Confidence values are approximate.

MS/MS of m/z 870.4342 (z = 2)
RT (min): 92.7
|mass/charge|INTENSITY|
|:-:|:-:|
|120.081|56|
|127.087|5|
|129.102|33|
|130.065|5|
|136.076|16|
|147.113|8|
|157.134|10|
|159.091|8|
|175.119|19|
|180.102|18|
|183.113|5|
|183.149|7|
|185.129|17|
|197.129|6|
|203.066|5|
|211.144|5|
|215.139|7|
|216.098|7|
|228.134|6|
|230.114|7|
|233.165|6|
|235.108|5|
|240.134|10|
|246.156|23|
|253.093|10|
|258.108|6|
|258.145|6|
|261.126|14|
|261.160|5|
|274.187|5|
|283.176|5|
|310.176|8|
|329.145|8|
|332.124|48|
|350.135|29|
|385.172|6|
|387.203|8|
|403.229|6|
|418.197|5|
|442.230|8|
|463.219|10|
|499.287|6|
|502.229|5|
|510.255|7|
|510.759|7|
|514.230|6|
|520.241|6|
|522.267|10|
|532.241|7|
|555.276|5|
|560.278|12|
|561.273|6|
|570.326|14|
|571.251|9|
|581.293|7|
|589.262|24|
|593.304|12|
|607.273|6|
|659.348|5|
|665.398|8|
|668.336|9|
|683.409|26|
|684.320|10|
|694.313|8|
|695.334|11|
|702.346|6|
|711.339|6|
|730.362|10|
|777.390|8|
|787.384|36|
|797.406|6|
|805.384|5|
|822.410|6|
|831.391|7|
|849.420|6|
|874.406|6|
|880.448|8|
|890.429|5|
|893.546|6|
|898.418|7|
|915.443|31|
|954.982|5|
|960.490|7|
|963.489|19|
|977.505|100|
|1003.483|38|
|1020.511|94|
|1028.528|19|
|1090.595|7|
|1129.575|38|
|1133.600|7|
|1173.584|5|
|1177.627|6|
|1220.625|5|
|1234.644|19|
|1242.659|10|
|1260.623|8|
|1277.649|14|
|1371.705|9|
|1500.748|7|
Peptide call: DSFLGSIPGK[Carbamyl]NAAEYK, probability 0.90
Modified residues: carbamylation on K10; Molecular formula: C77H118N20O26; Error: +0.7 ppm; Bond coverage: 11 of 15; Protein match: Isoleucine--tRNA ligase, mitochondrial (IARS2, Q9NSE4); Protein positions: 887-902; Organism: Homo sapiens; Neutral mass: 1738.854 Da; Order not shown by the fragments: D1-S2, P8-K10, A13-E14
What each peak is:
1020.511  y(9)
120.081  Imm-F
332.124  b(3)-H2O
1003.483  y(9)-NH3
129.102  y(1)-H2O
350.135  b(3)
589.262  b(6)-H2O
136.076  Imm-Y
1277.649  y(12)
695.334  y(6)
240.134  internal LGS-H2O
463.219  b(4)
310.176  y(2)
147.113  y(1)
1260.623  y(12)-NH3
510.759  y(9)^2
510.255  y(4)
581.293  y(5)
1133.600  y(10)
607.273  b(6)
702.346  b(7)-H2O
520.241  b(5)
258.145  internal LGS
203.066  b(2)
502.229  b(5)-H2O
1220.625  y(11)

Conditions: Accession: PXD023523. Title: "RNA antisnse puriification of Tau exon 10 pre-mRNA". In terms of species, the sample is from Homo sapiens. The sample was digested using trypsin. Instrument: Q Exactive HF (fragmentation by HCD).